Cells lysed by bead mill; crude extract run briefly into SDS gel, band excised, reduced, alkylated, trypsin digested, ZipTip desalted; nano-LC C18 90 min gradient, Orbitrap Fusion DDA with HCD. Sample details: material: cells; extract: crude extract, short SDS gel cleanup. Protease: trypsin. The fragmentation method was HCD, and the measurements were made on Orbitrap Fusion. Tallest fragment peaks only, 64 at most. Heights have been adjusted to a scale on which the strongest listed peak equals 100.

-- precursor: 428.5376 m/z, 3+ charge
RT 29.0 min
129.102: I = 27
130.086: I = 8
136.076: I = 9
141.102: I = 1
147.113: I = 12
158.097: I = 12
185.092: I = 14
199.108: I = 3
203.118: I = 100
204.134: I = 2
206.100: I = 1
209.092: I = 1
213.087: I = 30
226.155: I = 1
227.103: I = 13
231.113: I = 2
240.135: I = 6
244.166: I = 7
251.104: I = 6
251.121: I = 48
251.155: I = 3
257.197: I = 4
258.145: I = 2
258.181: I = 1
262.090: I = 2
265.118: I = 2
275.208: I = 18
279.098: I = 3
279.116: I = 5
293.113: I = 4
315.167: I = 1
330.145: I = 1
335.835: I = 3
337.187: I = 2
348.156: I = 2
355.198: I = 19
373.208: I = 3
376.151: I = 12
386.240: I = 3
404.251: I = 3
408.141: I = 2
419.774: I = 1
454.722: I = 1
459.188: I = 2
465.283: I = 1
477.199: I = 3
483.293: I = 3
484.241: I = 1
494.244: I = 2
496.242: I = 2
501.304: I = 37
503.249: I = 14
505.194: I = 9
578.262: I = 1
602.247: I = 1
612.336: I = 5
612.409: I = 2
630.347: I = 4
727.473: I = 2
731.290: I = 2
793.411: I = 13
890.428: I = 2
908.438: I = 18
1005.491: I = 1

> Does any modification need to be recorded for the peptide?
Nope.

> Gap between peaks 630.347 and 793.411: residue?
Gap: 163.064 | Match: tyrosine (Y) | Residue mass: 163.063

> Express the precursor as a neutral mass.
That works out to 1282.591 Da: (m/z − 1.00728) × 3.

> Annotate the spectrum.
y1-H2O = 129.102, y1-NH3 = 130.086, imm. Y = 136.076, y1 = 147.113, a2 = 251.121, y4^2 = 251.155, y2-H2O = 257.197, y2-NH3 = 258.181, y2 = 275.208, b2 = 279.116, y8^3 = 335.835, internal-PEK-H2O = 337.187, internal-PEK = 355.198, internal-PDY = 376.151, y3-H2O = 386.240, y3 = 404.251, internal-DYE = 408.141, y7^2 = 454.722, y4-H2O = 483.293, internal-EPEK = 484.241, y8-H2O^2 = 494.244, y4 = 501.304, y8^2 = 503.249, internal-PDYE = 505.194, internal-PDYEP = 602.247, y5-H2O = 612.336, y5 = 630.347, internal-PDYEPE = 731.290, y6 = 793.411, y7-H2O = 890.428, y7 = 908.438, y8 = 1005.491

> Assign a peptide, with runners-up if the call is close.
FMPDYEPEKK
Estimated probability: 99%
Runners-up: -